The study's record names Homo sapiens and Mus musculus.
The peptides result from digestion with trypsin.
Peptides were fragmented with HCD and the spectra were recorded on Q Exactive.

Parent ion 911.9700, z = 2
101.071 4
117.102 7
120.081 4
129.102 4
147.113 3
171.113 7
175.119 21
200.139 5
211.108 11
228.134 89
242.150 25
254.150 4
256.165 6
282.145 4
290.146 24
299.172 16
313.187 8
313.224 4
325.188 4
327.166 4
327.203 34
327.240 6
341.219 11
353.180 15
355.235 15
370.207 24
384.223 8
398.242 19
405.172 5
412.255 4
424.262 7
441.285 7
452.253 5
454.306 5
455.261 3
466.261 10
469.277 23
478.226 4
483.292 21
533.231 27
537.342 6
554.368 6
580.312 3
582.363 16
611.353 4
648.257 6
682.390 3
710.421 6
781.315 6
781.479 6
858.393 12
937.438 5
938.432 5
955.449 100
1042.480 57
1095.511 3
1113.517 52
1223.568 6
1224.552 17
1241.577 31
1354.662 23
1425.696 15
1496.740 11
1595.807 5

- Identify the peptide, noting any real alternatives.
  VQVAALQASPPLDQDDR
Assignment confidence: 0.99
Close rivals: n/a

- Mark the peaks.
  101.071	imm. Q
171.113	int. VA
175.119	y1
200.139	a2
211.108	b2-NH3
228.134	b2
242.150	int. LQ
256.165	int. AAL
282.145	int. SPP
290.146	y2
299.172	int. QVA
313.187	int. ALQ
327.203	b3
353.180	int. ASPP
355.235	int. VAAL
370.207	int. QVAA
384.223	int. AALQ
398.242	b4
405.172	y3
441.285	a5
452.253	b5-NH3
469.277	b5
478.226	y8++
533.231	y4
554.368	a6
582.363	b6
648.257	y5
710.421	b7
858.393	y7
937.438	y8-H2O
955.449	y8
1042.480	y9
1095.511	y10-H2O
1113.517	y10
1223.568	y11-H2O
1224.552	y11-NH3
1241.577	y11
1354.662	y12
1425.696	y13
1496.740	y14
1595.807	y15